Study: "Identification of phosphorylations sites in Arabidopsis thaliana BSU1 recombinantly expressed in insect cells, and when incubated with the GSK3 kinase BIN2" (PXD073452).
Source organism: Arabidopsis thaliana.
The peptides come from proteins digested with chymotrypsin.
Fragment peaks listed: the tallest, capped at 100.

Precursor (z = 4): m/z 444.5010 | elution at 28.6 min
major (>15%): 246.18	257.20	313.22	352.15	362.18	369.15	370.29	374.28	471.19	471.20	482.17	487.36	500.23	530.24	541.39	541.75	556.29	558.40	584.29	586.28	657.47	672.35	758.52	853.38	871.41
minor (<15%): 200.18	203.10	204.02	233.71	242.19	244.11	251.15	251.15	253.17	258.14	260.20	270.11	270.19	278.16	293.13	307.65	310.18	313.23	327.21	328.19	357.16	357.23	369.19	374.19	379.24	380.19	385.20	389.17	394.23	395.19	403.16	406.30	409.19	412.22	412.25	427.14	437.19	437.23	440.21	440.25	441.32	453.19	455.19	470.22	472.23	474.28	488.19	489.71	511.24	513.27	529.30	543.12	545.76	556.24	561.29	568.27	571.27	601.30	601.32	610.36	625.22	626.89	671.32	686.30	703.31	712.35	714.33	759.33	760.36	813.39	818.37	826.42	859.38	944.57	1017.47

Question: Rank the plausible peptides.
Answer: QAKC(+57.02)LETGETVAIKKV (99%)

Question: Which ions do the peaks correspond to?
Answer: y2 (246.18), int. AIK (313.22), y3 (374.28), int. TGET (389.17), int. C(+57.02)LE (403.16), b4-NH3 (471.20), y4 (487.36), b9-H2O 2+ (500.23), y5 (558.40), y6 (657.47), y7 (758.52), b7-H2O (813.39), y9 (944.57), b9 (1017.47)

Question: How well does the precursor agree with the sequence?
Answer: The calculated value is m/z 444.4987, and the resulting error is +5.1 ppm.

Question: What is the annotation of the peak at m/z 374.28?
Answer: The peak at m/z 374.28 is assigned to y3, which represents the last 3 residues (KKV), charge 1+.

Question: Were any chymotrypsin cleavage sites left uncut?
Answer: 1, C-terminal to L5.